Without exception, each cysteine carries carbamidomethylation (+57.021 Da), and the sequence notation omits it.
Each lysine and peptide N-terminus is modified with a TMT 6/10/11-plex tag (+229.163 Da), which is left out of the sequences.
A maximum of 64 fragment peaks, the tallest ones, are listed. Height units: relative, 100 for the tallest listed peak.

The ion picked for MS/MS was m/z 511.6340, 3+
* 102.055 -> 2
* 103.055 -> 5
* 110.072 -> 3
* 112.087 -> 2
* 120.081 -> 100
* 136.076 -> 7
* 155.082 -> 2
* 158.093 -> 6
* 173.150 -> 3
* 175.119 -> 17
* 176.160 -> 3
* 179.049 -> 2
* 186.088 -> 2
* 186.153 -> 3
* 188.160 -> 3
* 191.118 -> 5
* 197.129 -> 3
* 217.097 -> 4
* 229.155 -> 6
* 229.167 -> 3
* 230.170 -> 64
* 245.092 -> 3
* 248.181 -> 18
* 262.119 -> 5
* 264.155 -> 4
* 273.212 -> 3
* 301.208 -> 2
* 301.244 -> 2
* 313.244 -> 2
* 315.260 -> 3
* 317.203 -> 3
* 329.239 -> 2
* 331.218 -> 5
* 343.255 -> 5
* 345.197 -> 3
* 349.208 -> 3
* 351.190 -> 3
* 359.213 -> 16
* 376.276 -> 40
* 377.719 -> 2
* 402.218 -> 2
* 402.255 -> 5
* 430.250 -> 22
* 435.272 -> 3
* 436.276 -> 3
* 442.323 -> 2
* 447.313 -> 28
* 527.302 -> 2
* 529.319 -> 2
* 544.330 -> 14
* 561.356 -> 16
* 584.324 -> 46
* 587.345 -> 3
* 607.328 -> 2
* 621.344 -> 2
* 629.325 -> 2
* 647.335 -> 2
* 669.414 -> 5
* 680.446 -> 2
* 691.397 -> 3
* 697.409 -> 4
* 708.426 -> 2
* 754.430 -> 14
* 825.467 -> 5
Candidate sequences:
#1 EAPGLGAFNAK - very high, 99%
Modifications: only the fixed ones; Precursor mass error: +2.4 ppm; Share of listed intensity explained: 73%; Cleavages seen: 10 of 10; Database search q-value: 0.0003; Precursor neutral mass: 1531.880 Da; Order not shown by the fragments: none
Assignments: 102.055 -> imm. E, 120.081 -> imm. F, 155.082 -> internal PG, 158.093 -> internal NA-CO, 186.088 -> internal NA, 230.170 -> tag ion, 262.119 -> internal FN, 331.218 -> a1, 359.213 -> b1, 376.276 -> y1, 402.255 -> a2, 430.250 -> b2, 447.313 -> y2, 527.302 -> b3, 544.330 -> y3-NH3, 561.356 -> y3, 584.324 -> b4, 669.414 -> a5, 691.397 -> y4-NH3, 697.409 -> b5, 708.426 -> y4, 754.430 -> b6, 825.467 -> b7

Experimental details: Taxon: Emiliania huxleyi. The sample was digested using trypsin. Fragmentation was carried out by HCD, with Q Exactive HF as the instrument.